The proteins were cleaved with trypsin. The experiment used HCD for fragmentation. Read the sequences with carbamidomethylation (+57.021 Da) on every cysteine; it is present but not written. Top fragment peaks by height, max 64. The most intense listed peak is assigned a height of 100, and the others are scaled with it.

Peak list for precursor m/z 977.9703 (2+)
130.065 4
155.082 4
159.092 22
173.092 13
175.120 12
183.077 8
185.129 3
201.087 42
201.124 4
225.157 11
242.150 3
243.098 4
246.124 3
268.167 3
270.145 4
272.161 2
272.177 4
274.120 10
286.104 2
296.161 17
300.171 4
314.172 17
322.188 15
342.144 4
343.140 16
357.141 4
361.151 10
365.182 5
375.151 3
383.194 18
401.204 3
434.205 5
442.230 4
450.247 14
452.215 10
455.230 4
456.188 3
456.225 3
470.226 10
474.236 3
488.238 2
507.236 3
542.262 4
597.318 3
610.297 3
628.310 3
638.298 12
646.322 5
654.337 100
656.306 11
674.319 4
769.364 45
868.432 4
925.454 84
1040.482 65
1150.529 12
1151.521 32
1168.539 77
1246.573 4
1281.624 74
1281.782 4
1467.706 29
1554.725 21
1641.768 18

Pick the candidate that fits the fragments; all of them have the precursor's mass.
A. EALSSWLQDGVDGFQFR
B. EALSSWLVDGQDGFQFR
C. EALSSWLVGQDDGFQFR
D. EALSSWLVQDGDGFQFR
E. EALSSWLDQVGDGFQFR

(A)
The number of matched b and y ions is 19 for A, 16 for B, 16 for C, 16 for D and 17 for E.

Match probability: 99%
Annotation:
| m/z | ion |
|---|---|
| 159.09 | imm(W) |
| 173.09 | a2 |
| 175.12 | y1 |
| 183.08 | b2-H2O |
| 185.13 | int. AL |
| 201.09 | b2 |
| 201.12 | int. LS |
| 242.15 | int. LQ |
| 246.12 | int. SW-CO |
| 272.16 | int. ALS |
| 272.18 | int. WL-CO |
| 274.12 | int. SW |
| 296.16 | b3-H2O |
| 300.17 | int. WL |
| 314.17 | b3 |
| 322.19 | y2 |
| 343.14 | int. SSW-H2O |
| 361.15 | int. SSW |
| 383.19 | b4-H2O |
| 401.20 | b4 |
| 450.25 | y3 |
| 470.23 | b5-H2O |
| 474.24 | int. LSSW |
| 488.24 | b5 |
| 597.32 | y4 |
| 646.32 | a6 |
| 654.34 | y5 |
| 656.31 | b6-H2O |
| 674.32 | b6 |
| 769.36 | y6 |
| 868.43 | y7 |
| 925.45 | y8 |
| 1040.48 | y9 |
| 1150.53 | y10-H2O |
| 1151.52 | y10-NH3 |
| 1168.54 | y10 |
| 1281.62 | y11 |
| 1467.71 | y12 |
| 1554.73 | y13 |
| 1641.77 | y14 |